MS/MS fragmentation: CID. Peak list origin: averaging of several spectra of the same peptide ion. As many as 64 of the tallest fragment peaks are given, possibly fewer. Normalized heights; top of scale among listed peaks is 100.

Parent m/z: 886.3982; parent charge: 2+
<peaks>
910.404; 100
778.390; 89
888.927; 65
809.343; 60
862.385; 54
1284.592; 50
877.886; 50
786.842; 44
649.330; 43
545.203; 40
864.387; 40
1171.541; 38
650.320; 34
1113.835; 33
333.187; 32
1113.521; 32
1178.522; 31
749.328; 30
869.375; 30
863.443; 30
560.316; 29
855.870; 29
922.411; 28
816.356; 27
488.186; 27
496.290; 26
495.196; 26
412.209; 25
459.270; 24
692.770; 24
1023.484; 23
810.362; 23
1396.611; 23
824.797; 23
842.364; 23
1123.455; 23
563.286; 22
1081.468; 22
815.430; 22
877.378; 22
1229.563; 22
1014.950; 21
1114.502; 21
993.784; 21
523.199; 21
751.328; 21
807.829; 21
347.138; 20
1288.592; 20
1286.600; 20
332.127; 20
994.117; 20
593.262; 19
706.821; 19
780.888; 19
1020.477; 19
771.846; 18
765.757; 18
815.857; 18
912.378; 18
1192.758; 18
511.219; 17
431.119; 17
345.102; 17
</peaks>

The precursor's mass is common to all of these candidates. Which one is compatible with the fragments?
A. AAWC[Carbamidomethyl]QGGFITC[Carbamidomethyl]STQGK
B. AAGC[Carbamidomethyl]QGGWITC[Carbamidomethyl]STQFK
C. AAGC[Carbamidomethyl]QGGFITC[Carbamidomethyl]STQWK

(C)
Per candidate, the matched b and y ions number 0 for A, 5 for B and 12 for C.

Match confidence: almost certain
Peak annotations: 333.187 y2, 488.186 b5, 545.203 b6, 649.330 y5, 706.821 y12^2+, 786.842 y13^2+, 809.343 y6, 842.364 y15-17^2+, 862.385 b9, 877.378 precursor-18^2+, 877.886 precursor-17^2+, 910.404 y7, 1023.484 y8, 1123.455 b11, 1284.592 y11